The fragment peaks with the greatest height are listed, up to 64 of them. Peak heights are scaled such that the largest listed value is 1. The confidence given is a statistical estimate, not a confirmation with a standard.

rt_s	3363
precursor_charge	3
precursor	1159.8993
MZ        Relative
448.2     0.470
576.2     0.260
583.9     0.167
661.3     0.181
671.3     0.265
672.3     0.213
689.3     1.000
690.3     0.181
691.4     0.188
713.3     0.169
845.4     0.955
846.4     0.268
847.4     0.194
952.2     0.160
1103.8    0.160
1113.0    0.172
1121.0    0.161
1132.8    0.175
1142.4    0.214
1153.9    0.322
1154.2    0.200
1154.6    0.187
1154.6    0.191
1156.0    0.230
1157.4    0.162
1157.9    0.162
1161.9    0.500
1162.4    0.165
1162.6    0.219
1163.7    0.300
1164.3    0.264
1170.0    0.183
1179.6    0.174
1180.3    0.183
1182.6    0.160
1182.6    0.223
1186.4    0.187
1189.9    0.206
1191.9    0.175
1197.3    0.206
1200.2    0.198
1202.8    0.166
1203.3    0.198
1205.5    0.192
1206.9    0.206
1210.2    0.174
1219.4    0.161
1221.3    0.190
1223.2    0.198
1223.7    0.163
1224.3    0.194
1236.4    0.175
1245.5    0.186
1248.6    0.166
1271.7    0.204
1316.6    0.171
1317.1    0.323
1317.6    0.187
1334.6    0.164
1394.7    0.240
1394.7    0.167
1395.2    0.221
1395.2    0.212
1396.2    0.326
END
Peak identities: nothing assigned
Peptide: no peptide assigned
Neutral mass: 3476.676 Da

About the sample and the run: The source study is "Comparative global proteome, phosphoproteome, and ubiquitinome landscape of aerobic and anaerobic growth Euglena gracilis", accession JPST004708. Biological source: Euglena gracilis. The digest was prepared with trypsin. The fragment scans are low resolution (about ±0.5 m/z).